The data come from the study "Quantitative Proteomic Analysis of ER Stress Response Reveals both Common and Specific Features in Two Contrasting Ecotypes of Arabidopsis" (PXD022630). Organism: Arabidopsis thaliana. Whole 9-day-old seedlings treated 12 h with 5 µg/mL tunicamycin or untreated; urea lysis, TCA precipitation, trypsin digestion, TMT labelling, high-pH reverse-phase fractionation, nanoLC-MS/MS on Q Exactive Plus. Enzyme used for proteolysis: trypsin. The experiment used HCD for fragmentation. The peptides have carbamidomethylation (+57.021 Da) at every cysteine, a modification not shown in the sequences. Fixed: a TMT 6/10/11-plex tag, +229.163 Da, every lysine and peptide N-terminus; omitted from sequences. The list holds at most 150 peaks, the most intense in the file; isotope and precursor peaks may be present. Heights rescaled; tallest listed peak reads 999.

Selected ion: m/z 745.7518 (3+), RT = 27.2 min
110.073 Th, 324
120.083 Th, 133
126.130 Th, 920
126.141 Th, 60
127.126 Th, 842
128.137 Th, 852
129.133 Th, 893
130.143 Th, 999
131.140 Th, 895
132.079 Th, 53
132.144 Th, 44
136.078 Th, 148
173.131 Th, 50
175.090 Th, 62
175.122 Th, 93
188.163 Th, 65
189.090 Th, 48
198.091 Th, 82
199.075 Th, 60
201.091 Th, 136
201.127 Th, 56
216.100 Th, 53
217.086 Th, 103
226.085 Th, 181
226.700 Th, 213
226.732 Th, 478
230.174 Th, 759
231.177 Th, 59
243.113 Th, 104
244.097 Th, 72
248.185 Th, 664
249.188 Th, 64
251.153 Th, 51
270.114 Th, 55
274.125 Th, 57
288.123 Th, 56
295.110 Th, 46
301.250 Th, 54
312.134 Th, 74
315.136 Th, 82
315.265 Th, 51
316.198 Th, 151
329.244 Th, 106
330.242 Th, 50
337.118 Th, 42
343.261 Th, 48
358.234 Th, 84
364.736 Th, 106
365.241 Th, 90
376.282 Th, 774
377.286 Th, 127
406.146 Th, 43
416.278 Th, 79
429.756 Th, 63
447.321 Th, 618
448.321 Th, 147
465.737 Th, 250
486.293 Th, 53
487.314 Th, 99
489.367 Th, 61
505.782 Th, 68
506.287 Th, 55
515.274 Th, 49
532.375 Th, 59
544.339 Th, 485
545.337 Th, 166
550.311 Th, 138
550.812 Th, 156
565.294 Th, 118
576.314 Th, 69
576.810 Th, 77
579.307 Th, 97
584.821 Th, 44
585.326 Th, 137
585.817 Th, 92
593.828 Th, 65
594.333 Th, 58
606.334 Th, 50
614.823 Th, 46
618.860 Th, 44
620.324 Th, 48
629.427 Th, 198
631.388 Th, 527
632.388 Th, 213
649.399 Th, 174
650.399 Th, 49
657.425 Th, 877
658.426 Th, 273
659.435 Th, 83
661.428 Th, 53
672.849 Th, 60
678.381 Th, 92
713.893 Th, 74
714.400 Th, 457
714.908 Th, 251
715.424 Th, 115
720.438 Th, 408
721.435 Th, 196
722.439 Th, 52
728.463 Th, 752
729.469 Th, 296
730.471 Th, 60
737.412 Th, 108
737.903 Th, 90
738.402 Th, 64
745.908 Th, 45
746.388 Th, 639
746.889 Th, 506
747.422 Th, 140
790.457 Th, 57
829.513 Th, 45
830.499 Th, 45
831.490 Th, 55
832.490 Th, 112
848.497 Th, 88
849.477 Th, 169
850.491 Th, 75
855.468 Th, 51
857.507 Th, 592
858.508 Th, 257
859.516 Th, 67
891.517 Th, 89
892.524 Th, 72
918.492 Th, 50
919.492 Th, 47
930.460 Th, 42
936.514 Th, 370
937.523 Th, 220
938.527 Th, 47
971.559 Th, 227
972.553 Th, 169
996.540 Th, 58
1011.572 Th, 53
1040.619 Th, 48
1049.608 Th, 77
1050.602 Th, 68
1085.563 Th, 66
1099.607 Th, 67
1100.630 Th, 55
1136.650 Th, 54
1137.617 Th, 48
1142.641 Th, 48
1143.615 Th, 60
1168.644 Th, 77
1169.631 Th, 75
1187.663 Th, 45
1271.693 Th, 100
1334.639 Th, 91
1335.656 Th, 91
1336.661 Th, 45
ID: VSAGLAENQSLSEAWSK (0.99)
Formula: C92[13C]8H161N23[15N]2O32 | Precursor error: +17.3 ppm | Intensity explained: 59% | Bond coverage: 15 of 16 | Species: Arabidopsis thaliana | Precursor neutral mass: 2234.234 Da | Residues the ladder does not order: W15-S16
Matched peaks: 126.130 -> reporter, 127.126 -> reporter, 128.137 -> reporter, 129.133 -> reporter, 130.143 -> reporter, 131.140 -> reporter, 132.144 -> reporter M+1, 198.091 -> SAG-18 internal, 216.100 -> SAG internal, 230.174 -> whole tag, 231.177 -> whole tag M+1, 270.114 -> SEA-18 internal, 288.123 -> SEA internal, 301.250 -> a1, 315.136 -> AEN internal, 316.198 -> y3-18^2+, 329.244 -> b1, 330.242 -> b1 M+1, 376.282 -> y1, 377.286 -> y1 M+1, 416.278 -> b2, 487.314 -> b3, 544.339 -> b4, 545.337 -> b4 M+1, 629.427 -> a5, 631.388 -> y3-18, 632.388 -> y3-18 M+1, 649.399 -> y3, 650.399 -> y3 M+1, 657.425 -> b5, 658.426 -> b5 M+1, 659.435 -> b5 M+2, 720.438 -> y4, 721.435 -> y4 M+1, 722.439 -> y4 M+2, 728.463 -> b6, 729.469 -> b6 M+1, 730.471 -> b6 M+2, 829.513 -> a7, 849.477 -> y5, 850.491 -> y5 M+1, 857.507 -> b7, 858.508 -> b7 M+1, 859.516 -> b7 M+2, 936.514 -> y6, 937.523 -> y6 M+1, 938.527 -> y6 M+2, 971.559 -> b8, 972.553 -> b8 M+1, 1049.608 -> y7, 1050.602 -> y7 M+1, 1099.607 -> b9, 1168.644 -> b10-18, 1169.631 -> b10-17